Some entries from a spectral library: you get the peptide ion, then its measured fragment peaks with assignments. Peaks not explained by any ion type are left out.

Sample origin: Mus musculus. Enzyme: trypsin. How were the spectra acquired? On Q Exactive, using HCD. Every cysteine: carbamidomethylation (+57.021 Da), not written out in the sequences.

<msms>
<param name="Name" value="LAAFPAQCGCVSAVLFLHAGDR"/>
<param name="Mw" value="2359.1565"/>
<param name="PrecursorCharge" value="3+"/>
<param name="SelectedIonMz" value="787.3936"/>
<masses>1501.752 1284.706 1185.630 1099.606 1098.603 1027.568 979.472 928.502 886.909 815.414 674.235 668.351 555.261 477.155 457.184 418.204 378.090 347.168 346.118 297.154 261.157 256.165 233.164 219.114 218.060 191.118 185.129 175.119 169.097</masses>
<heights>130 138 351 162 138 243 68 442 63 415 83 327 493 64 126 323 109 132 65 250 46 853 66 53 57 145 1000 321 191</heights>
<assignment>"y14" "y12" "y11" "y10 isotope" "y10" "y9" "y18++" "y8" "y16-NH3++" "y7" "int(PAQCGC)" "y6" "y5" "int(CGCV)" "int(PAQC)" "y4" "int(CGC)" "y3" "int(QCG)" "int(PAQ)" "int(LF)" "b3" "int(LF-CO)" "int(AF)" "int(CG)" "int(AF-CO)" "b2" "y1" "int(PA)"</assignment>
</msms>
Chance of being right: 99%

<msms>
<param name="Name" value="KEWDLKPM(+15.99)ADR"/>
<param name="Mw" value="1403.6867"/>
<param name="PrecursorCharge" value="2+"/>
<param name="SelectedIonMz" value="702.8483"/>
<masses>1276.592 1212.609 1147.570 1083.562 961.485 897.480 846.450 800.433 782.451 733.369 672.338 670.851 669.369 644.338 639.306 638.802 606.802 605.272 574.281 559.254 542.285 541.275 444.225 431.155 427.198 415.198 413.146 361.182 258.146 241.118 240.135 175.119 159.092 112.088 101.108</masses>
<heights>63 151 153 375 157 320 247 161 393 257 213 354 364 90 75 65 54 714 158 241 392 1000 190 162 74 114 109 99 155 75 441 741 99 60 75</heights>
<assignment>"y10" "y10-CH4SO" "y9" "y9-CH4SO" "y8" "b7" "y7" "b6" "y7-CH4SO" "y6" "b5" "precursor-CH4SO++" "y6-CH4SO" "a5" "y10++ isotope" "y10++" "y10-CH4SO++" "y5" "y9++" "b4" "y9-CH4SO++" "y5-CH4SO" "b3" "int(EWD)" "b3-NH3" "int(WDL)" "int(EWD-H2O)" "y3" "b2" "b2-NH3" "b2-H2O" "y1" "W immonium" "R-NH3 immonium" "a1"</assignment>
</msms>
Chance of being right: 99%